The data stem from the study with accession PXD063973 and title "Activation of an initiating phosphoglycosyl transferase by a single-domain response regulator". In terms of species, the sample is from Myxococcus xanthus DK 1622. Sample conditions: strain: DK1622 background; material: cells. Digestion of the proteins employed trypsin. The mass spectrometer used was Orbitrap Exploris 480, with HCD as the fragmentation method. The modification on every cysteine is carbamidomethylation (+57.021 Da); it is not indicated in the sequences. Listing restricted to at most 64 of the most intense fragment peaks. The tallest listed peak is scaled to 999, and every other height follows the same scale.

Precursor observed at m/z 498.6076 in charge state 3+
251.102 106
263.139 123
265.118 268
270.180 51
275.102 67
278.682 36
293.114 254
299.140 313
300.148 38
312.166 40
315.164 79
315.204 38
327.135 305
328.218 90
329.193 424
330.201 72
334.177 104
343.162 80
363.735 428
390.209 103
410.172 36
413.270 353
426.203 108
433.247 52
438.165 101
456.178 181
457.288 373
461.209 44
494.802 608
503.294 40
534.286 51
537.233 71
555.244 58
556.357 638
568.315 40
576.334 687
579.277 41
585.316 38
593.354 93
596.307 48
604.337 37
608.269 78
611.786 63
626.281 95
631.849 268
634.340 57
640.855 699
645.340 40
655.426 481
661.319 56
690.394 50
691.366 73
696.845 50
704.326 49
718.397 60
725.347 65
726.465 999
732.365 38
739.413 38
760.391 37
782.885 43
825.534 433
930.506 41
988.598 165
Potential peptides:
#1 GGVEYYVAVVKPGR (prob. 99%)
Chemical formula: C69H108N18O19; Share of listed intensity explained: 83%; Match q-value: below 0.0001; Species: Myxococcus xanthus; Precursor neutral mass: 1492.801 Da; Order not shown by the fragments: G13-R14
Fragment matches: 263.139 is internal-YV | 265.118 is internal-EY-CO | 270.180 is internal-VAV | 275.102 is internal-EY-H2O | 278.682 is y5++ | 293.114 is internal-EY | 299.140 is internal-YY-CO | 312.166 is y3-NH3 | 327.135 is internal-YY | 328.218 is y6++ | 329.193 is y3 | 334.177 is internal-YVA | 343.162 is b4 | 363.735 is y7++ | 413.270 is y8++ | 426.203 is internal-YYV | 433.247 is internal-YVAV | 438.165 is internal-EYY-H2O | 456.178 is internal-EYY | 457.288 is y4 | 494.802 is y9++ | 555.244 is internal-VEYY | 556.357 is y5 | 576.334 is y10++ | 631.849 is b12++ | 640.855 is y11++ | 655.426 is y6 | 690.394 is y12++ | 726.465 is y7 | 825.534 is y8 | 988.598 is y9